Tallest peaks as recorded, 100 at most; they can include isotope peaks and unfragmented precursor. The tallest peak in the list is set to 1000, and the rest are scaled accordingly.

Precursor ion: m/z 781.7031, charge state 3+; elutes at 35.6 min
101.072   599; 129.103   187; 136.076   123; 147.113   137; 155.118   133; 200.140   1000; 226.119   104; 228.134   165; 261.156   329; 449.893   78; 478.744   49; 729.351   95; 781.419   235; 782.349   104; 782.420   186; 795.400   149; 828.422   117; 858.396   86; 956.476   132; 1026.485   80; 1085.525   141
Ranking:
#1 (+57.02)-AVSDRELQEM(+15.99)STQGSNYINK: 35%
Observed mass: 2342.087 Da
Fragment assignments:
101.072  a1
129.103  y1-H2O
136.076  imm Y
147.113  y1
200.140  a2
228.134  b2
261.156  y2
478.744  b8^2
795.400  y7
828.422  b7
956.476  b8
1085.525  b9

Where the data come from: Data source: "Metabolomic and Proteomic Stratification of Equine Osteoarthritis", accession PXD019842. The sample comes from Equus caballus. Sample conditions: material: synovial fluid; extract: ProteoMiner depleted. Peptides were generated by digestion with trypsin. The mass spectrometer used for acquisition was Q Exactive.